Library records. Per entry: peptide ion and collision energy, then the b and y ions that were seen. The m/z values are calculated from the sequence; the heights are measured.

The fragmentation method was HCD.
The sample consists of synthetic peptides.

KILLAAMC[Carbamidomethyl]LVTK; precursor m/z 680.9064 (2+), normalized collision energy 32
147.113   18 y1; 242.186   29 b2; 248.160   51 y2; 347.229   22 y3; 355.270   31 b3
451.254   2 b8++; 460.313   18 y4; 468.354   22 b4; 539.392   13 b5; 610.429   9 b6
620.344   27 y5; 741.469   9 b7; 751.384   29 y6; 822.421   56 y7; 893.458   100 y8
901.500   11 b8; 1006.542   67 y9; 1014.584   13 b9; 1113.652   9 b10; 1119.626   100 y10
1214.700   2 b11; 1232.711   22 y11

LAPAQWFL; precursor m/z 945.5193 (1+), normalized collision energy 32
185.128   6 b2; 279.170   28 y2; 282.181   17 b3; 353.218   17 b4; 465.250   22 y3
481.277   44 b5; 593.308   17 y4; 667.356   44 b6; 761.398   100 y6; 814.425   17 b7
832.435   6 y7

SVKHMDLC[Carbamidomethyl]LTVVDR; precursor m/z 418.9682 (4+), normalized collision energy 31
175.119   55 y1; 187.108   13 b2; 195.111   3 y3++; 244.645   2 y4++; 290.146   26 y2
349.668   8 b6++; 389.214   100 y3; 395.863   9 b10+++; 406.210   13 b7++; 452.262   3 b4
486.225   33 b8++; 488.283   78 y4; 500.251   4 b13+++; 529.278   5 y13+++; 542.768   5 b9++
589.330   25 y5; 698.329   10 b6; 793.413   3 y13++; 811.413   9 b7; 971.444   6 b8

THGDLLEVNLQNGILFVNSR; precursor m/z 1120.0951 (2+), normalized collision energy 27
239.114   100 b2; 262.151   50 y2; 376.194   67 y3; 411.162   67 b4; 475.262   67 y4
524.246   100 b5; 622.331   67 y5; 637.330   83 b6; 735.415   67 y6; 766.373   83 b7
865.441   83 b8; 905.520   50 y8; 979.484   33 b9; 1019.563   50 y9; 1092.568   33 b10
1147.622   50 y10; 1374.749   50 y12; 1473.817   50 y13; 1602.860   33 y14

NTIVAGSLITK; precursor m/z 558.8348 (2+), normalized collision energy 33
147.113   29 y1; 216.098   65 b2; 248.160   26 y2; 329.182   42 b3; 361.245   17 y3
428.250   17 b4; 474.329   5 y4; 561.361   4 y5; 618.382   33 y6; 689.419   83 y7
788.488   100 y8; 901.572   41 y9

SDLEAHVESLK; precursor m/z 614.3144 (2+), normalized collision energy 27
147.113   9 y1; 203.066   24 b2; 316.150   88 b3; 456.743   19 y8++; 513.285   60 y9++
570.798   15 y10++; 653.289   4 b6; 912.479   100 y8; 1025.563   21 y9; 1081.516   8 b10
1140.589   2 y10

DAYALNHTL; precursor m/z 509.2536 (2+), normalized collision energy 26
132.102   3 y1; 187.071   31 b2; 233.150   3 y2; 350.135   43 b3; 370.208   15 y3
393.182   1 b7++; 416.222   42 y7++; 421.172   19 b4; 484.251   27 y4; 534.256   2 b5
597.336   61 y5; 668.373   100 y6; 785.358   1 b7; 831.436   47 y7; 886.405   2 b8

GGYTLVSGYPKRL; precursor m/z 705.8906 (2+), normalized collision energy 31
278.114   10 b3; 288.203   4 y2; 379.161   23 b4; 410.737   2 y7++; 460.272   7 y8++
492.245   18 b5; 513.351   27 y4; 516.814   8 y9++; 567.338   12 y10++; 591.314   6 b6
640.343   6 b12++; 648.869   3 y11++; 676.414   8 y5; 678.346   5 b7; 733.436   33 y6
820.468   100 y7; 919.536   69 y8; 1032.620   22 y9; 1133.668   7 y10

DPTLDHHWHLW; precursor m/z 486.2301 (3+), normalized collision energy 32
205.097   100 y1; 213.087   42 b2; 314.135   22 b3; 318.181   70 y2; 340.156   3 b6++
389.693   34 y5++; 427.219   20 b4; 458.222   77 y6++; 515.736   36 y7++; 542.246   5 b5
570.255   18 b9++; 572.278   38 y8++; 622.802   88 y9++; 626.797   4 b10++; 641.319   19 y4
671.328   10 y10++; 679.305   2 b6; 778.378   14 y5; 816.363   3 b7; 915.437   5 y6
1002.443   4 b8; 1030.464   5 y7; 1143.548   2 y8

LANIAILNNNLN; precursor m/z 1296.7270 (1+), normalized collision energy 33
133.061   1 y1; 185.128   22 b2; 246.145   4 y2; 299.171   100 b3; 360.188   2 y3
412.255   57 b4; 474.231   3 y4; 483.293   99 b5; 588.274   3 y5; 596.377   43 b6
701.358   5 y6; 709.461   8 b7; 823.504   4 b8; 937.547   3 b9

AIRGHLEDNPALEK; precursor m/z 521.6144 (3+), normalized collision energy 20
147.113   22 y1; 268.159   18 b5++; 276.155   14 y2; 324.701   51 b6++; 389.222   100 b7++
446.735   48 b8++; 460.277   2 y4; 503.757   65 b9++; 514.767   64 y9++; 535.310   72 b5
552.283   9 b10++; 557.329   33 y5; 587.802   43 b11++; 644.344   41 b12++; 648.394   7 b6
671.372   19 y6; 689.857   3 y12++; 708.865   44 b13++; 786.399   49 y7; 915.442   36 y8
1028.526   3 y9

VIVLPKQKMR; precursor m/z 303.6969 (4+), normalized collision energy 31
175.119   53 y1; 213.160   17 b2; 263.158   3 y6+++; 306.159   10 y2; 345.708   19 y5++
394.234   100 y6++; 434.254   14 y3; 450.776   17 y7++; 500.310   5 y8++; 562.313   46 y4
690.408   28 y5; 787.461   33 y6

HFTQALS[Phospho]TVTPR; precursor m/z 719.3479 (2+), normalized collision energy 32
175.119   17 y1; 272.172   21 y2; 285.135   100 b2; 373.219   21 y3; 386.182   8 b3
514.241   6 b4; 573.336   11 y5; 585.278   10 b5; 1153.561   7 y10